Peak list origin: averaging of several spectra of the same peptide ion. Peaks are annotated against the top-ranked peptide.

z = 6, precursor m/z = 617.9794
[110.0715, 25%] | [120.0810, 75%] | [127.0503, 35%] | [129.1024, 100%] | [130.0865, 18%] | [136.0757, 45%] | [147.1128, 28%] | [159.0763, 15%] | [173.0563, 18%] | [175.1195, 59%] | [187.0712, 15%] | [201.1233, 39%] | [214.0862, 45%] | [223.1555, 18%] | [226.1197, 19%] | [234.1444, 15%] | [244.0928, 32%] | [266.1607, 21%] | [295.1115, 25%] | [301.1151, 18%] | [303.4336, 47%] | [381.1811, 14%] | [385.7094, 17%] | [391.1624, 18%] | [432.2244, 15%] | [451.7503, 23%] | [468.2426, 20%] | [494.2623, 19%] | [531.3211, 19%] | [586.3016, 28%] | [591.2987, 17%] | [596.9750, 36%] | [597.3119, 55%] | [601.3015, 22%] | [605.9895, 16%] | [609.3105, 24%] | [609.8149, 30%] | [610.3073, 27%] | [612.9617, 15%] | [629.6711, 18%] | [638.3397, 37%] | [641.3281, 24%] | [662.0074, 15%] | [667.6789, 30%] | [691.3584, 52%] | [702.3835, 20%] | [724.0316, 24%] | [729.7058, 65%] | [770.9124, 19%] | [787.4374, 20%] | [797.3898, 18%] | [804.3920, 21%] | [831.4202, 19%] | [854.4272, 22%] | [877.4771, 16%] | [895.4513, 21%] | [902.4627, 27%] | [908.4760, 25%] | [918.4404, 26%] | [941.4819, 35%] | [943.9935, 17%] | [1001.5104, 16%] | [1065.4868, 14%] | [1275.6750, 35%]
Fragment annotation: y1 +R 175.12, y4 +LKD 531.32, y4++ 266.16, y6 +QQ 787.44, y7 +D 902.46, y7++ 451.75, y10 +PYL 1275.68, y10++ 638.34, y11++ +K 702.38, y12++ +H 770.91, y14++ +FQ 908.48, y14+++ 605.99, y15++ +A 943.99, y15+++ 629.67, y16++ +N(deam) 1001.51, y6-NH3++ 385.71, imm(H) 110.07, imm(F) 120.08, imm(Y) 136.08
Peptide: DYVLPNEALSKGDIDAN(deam)AFQHKPYLDQQLKDR (confidence 80%); else DYVLPN(deam)EALSKGDIDANAFQHKPYLDQQLKDR (confidence 10%)
The doubt is over which residue is modified.
Species: Escherichia coli

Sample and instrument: Organism: Escherichia coli. How were the ions fragmented? By HCD.